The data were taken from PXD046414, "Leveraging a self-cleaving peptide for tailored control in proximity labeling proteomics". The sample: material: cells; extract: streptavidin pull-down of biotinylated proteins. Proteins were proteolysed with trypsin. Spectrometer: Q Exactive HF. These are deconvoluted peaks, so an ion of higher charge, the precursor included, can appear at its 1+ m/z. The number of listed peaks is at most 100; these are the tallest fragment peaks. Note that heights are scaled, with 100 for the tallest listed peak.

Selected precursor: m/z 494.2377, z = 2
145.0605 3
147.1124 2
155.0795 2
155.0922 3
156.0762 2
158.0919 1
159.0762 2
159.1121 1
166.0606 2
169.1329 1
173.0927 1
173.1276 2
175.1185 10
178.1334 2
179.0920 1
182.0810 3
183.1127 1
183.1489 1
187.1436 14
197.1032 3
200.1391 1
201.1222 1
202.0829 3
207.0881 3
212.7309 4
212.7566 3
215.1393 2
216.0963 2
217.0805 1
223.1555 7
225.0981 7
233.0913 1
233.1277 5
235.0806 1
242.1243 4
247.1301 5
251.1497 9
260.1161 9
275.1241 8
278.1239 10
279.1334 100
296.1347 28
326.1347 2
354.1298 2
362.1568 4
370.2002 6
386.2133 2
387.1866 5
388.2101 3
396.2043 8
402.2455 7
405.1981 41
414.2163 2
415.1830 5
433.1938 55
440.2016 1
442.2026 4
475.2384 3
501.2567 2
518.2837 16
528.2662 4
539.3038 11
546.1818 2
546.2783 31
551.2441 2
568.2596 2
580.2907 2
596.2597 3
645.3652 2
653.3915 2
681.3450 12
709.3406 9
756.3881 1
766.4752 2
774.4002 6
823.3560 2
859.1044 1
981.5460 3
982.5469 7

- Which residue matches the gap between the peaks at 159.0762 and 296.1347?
  The difference is 137.0585, which corresponds to histidine (H), residue mass 137.0589.

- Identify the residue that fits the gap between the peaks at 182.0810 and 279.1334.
  Gap: 97.0524 | Match: proline (P) | Residue mass: 97.0528

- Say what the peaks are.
  279.1334 (y2); 433.1938 (b4); 405.1981 (a4); 546.2783 (b5); 296.1347 (b3); 518.2837 (a5); 681.3450 (a6); 278.1239 (b3-H2O); 251.1497 (int(HI)); 709.3406 (b6); 275.1241 (int(HH)); 223.1555 (int(HI-CO)); 225.0981 (int(SH)); 247.1301 (int(HH-CO)); 415.1830 (b4-H2O); 528.2662 (b5-H2O); 362.1568 (int(SHH)); 182.0810 (y1); 388.2101 (int(HHI)); 207.0881 (int(SH-H2O)); 475.2384 (int(SHHI)); 197.1032 (int(SH-CO)); 159.0762 (b2); 414.2163 (int(HIY))

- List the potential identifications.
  {"ASHHIYPY": 0.98}

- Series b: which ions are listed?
  b2, b3, b4, b5 and b6.